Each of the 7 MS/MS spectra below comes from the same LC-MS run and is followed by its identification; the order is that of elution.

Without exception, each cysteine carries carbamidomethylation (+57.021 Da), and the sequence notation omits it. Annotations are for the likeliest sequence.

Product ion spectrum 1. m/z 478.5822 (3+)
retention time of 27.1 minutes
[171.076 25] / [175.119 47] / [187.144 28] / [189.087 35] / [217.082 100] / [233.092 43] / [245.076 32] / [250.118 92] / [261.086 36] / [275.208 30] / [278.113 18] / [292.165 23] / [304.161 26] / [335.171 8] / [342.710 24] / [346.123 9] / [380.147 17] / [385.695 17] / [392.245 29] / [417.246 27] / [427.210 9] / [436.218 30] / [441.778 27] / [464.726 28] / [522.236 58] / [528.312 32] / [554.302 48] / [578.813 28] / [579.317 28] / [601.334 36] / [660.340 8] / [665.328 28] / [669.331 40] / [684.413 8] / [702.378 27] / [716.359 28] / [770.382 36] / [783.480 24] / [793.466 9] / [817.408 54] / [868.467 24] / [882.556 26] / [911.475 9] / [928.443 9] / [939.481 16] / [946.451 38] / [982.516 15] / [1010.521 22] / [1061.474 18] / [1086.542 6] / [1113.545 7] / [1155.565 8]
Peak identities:
y6: 528.312
y7: 684.413
y7 2+: 342.710
y8: 783.480
y8 2+: 392.245
y9: 882.556
y9 2+: 441.778
y11 2+: 578.813
y12 2+: 660.340
b2: 278.113
b2-NH3: 261.086
a2: 250.118
y11 2+ 13C: 579.317
Best candidate: NYNCVVRPAAAAK [99%]
Modified residues: only the fixed ones
Organism: Salmo salar
Observed mass: 1432.725 Da

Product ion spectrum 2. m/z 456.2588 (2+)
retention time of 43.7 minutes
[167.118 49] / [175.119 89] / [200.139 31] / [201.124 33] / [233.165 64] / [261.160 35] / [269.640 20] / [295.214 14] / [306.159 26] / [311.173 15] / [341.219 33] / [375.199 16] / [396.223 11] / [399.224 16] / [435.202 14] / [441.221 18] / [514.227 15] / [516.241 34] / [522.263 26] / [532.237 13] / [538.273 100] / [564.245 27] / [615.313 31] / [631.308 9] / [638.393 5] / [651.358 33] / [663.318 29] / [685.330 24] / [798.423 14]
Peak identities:
y1: 175.119
y3: 441.221
y4: 538.273
y4 2+: 269.640
y5: 651.358
y6: 798.423
b2: 261.160
a2: 233.165
Best candidate: LFLPHER [99%]
Modified residues: none
Organism: Salmo salar
Observed mass: 910.503 Da

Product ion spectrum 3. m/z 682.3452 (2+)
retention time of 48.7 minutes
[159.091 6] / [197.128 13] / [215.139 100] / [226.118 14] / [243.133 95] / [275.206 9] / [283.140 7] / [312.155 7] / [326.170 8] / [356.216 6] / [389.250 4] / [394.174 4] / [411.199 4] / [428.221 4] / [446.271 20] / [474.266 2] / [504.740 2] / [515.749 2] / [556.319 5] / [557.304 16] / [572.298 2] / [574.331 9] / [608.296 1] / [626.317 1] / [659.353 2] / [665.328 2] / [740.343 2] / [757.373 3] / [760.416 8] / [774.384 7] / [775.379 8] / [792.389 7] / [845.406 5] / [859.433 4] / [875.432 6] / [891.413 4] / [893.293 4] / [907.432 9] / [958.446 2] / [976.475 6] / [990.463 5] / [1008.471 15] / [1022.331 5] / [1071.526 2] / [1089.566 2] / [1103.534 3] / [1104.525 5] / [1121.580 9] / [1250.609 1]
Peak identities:
y2: 275.206
y3: 389.250
y4: 446.271
y5: 574.331
y6: 792.389
y7: 907.432
y8: 1008.471
y8 2+: 504.740
y10: 1250.609
b2: 243.133
b3: 356.216
b5: 572.298
y5-NH3: 557.304
y6-NH3: 775.379
y8-H2O: 990.463
y9-H2O: 1103.534
y9-NH3: 1104.525
a2: 215.139
imm W: 159.091
Best candidate: IELTDW[+31.9898]QGNKK [90%]
Modified residues: dioxidation on W6
Organism: Salmo salar
Observed mass: 1362.676 Da

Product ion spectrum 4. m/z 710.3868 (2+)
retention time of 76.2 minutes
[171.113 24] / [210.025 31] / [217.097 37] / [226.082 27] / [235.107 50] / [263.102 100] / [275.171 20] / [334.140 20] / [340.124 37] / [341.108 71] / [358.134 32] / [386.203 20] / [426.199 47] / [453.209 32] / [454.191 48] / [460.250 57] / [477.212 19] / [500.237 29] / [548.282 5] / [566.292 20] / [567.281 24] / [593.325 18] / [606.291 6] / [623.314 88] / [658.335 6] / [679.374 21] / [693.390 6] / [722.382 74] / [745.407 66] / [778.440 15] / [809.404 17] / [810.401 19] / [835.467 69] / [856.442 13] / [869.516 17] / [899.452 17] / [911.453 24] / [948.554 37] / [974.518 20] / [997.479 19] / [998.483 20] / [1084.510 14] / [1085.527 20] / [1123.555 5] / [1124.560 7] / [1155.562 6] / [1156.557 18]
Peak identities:
y2: 275.171
y4: 460.250
y5: 623.314
y6: 722.382
y7: 835.467
y8: 948.554
b3: 358.134
y3-NH3: 386.203
y5-NH3: 606.291
b2-NH3: 226.082
b3-H2O: 340.124
b3-NH3: 341.108
b4-H2O: 453.209
b4-NH3: 454.191
b5-H2O: 566.292
b5-NH3: 567.281
b6-H2O: 679.374
b7-H2O: 778.440
int. YGQQ: 477.212
Best candidate: QNDLLLVYGQQK picked at isotope +1 [99%]
Modified residues: none
Organism: Salmo salar
Observed mass: 1418.759 Da (M+1 peak)

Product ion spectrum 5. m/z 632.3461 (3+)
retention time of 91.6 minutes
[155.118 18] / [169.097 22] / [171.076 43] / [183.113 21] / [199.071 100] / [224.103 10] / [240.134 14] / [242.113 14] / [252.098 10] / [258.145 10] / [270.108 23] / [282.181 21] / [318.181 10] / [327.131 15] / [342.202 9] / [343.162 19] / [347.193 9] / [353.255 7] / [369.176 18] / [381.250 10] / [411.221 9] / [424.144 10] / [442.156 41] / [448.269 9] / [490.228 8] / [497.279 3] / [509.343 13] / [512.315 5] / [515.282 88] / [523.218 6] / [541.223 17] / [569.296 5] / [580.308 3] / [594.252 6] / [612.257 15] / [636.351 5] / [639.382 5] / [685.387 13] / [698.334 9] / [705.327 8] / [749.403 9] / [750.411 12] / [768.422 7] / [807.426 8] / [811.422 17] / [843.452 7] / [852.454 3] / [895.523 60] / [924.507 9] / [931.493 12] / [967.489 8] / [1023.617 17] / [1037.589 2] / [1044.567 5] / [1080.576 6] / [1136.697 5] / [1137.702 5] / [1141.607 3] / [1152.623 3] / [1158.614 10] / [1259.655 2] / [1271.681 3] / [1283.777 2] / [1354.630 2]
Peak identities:
y3: 347.193
y5: 515.282
y5 2+: 258.145
y7: 685.387
y9: 895.523
y9 2+: 448.269
y10: 1023.617
y10 2+: 512.315
y11: 1136.697
y12: 1283.777
b2: 199.071
b3: 270.108
b4: 327.131
b5: 442.156
b6: 541.223
b7: 612.257
y5-H2O: 497.279
b3-H2O: 252.098
b5-H2O: 424.144
b6-H2O: 523.218
b7-H2O: 594.252
a2: 171.076
a3: 242.113
int. PA: 169.097
int. PAA: 240.134
int. PLA: 282.181
int. VAF: 318.181
int. AGDV: 343.162
int. PAAE: 369.176
int. PLAV: 381.250
y11 13C: 1137.702
Best candidate: [+26.0157]-DGAGDVAFIKPLAVPAAEK [90%]
Modified residues: an acetaldehyde adduct on the N-terminus
Observed mass: 1894.016 Da

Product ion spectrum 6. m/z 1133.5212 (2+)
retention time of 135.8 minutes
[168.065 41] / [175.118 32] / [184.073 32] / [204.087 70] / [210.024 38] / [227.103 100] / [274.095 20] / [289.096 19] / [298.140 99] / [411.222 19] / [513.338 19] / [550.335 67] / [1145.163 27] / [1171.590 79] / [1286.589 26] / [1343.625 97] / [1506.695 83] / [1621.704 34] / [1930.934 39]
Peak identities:
y1: 175.118
y4: 550.335
y9: 1171.590
y10: 1286.589
y11: 1343.625
y12: 1506.695
y13: 1621.704
int. PE: 227.103
int. PEA: 298.140
int. PEAL: 411.222
Best candidate: SFPEALDYGDMEFVDIVYR [90%]
Modified residues: none
Organism: Salmo salar
Observed mass: 2265.028 Da

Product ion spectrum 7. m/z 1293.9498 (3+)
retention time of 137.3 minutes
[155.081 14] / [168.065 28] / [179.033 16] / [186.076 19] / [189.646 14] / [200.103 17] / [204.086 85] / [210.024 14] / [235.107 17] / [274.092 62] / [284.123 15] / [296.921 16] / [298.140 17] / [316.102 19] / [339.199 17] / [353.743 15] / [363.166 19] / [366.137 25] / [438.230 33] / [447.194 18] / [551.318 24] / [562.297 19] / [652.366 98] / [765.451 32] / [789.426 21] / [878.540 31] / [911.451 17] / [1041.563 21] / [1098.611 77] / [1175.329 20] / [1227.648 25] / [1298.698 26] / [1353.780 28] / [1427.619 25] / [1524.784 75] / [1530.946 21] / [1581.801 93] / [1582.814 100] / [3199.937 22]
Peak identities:
y4: 438.230
y5: 551.318
y6: 652.366
y7: 765.451
y8: 878.540
y10: 1098.611
y11: 1227.648
y12: 1298.698
y14: 1524.784
y15: 1581.801
b12: 1427.619
int. GP: 155.081
int. AQ: 200.103
int. YA: 235.107
int. GPE: 284.123
int. PEA: 298.140
int. YAQ: 363.166
y15 13C: 1582.814
Best candidate: VDMEDFEGNKVYAQYSSFSVGPEAEGYLLTLGSFK picked at isotope +2 [90%]
Modified residues: none
Observed mass: 3878.828 Da (M+2 peak)

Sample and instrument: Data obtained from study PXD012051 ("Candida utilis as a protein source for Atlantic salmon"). The sample under study is from Salmo salar. Atlantic salmon were fed a fishmeal control diet or diets with soybean meal and/or Candida utilis yeast to study distal intestine responses and plasma proteome changes. Plasma from four fish per diet (fishmeal, soybean meal, soybean meal plus 200 g/kg C. utilis, fishmeal plus 200 g/kg C. utilis) was sampled after 30 days of feeding and analysed by label-free proteomics. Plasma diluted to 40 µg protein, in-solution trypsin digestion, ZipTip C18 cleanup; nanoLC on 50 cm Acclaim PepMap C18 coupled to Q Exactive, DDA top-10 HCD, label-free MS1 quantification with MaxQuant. The sample: material: blood plasma. The enzyme used for digestion was trypsin. Run on Q Exactive.